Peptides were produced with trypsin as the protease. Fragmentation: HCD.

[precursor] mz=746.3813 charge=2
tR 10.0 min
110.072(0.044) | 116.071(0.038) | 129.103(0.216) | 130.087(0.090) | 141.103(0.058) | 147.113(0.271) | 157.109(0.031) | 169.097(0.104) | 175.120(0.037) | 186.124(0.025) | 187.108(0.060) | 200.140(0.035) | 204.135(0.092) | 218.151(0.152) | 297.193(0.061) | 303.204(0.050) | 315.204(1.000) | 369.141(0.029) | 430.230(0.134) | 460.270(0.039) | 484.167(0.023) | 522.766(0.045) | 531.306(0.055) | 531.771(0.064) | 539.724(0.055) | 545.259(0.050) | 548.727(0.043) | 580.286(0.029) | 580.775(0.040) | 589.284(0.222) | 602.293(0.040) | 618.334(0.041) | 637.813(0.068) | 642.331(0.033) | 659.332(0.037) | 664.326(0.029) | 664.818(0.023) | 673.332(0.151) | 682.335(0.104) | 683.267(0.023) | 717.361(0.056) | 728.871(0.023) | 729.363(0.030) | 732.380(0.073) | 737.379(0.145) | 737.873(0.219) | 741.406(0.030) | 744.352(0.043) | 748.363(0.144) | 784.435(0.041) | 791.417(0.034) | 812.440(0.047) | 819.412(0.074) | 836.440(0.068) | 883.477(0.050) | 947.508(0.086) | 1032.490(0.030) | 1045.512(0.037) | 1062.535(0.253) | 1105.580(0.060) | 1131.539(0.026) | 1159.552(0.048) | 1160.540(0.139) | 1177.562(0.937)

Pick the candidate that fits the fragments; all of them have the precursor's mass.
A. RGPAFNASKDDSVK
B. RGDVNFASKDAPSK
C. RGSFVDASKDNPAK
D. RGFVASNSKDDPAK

D - RGFVASNSKDDPAK. Matched b and y ions by option: 5 for A, 3 for B, 8 for C and 18 for D.

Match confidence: 0.99
Matched peaks: y1-H2O (129.103), y1-NH3 (130.087), internal PA-CO (141.103), y1 (147.113), internal PA (169.097), y2-H2O (200.140), y2 (218.151), y3-H2O (297.193), y3 (315.204), y4 (430.230), b4 (460.270), b10-H2O^2+ (522.766), b5 (531.306), b10^2+ (531.771), y5 (545.259), b11-NH3^2+ (580.775), b11^2+ (589.284), b6 (618.334), b12^2+ (637.813), y13-H2O^2+ (659.332), b13-H2O^2+ (664.326), b13-NH3^2+ (664.818), b13^2+ (673.332), b7 (732.380), prec-H2O^2+ (737.379), prec-NH3^2+ (737.873), a8 (791.417), b8 (819.412), b9 (947.508), y10 (1032.490), b10-NH3 (1045.512), b10 (1062.535), b11-H2O (1159.552), b11-NH3 (1160.540), b11 (1177.562)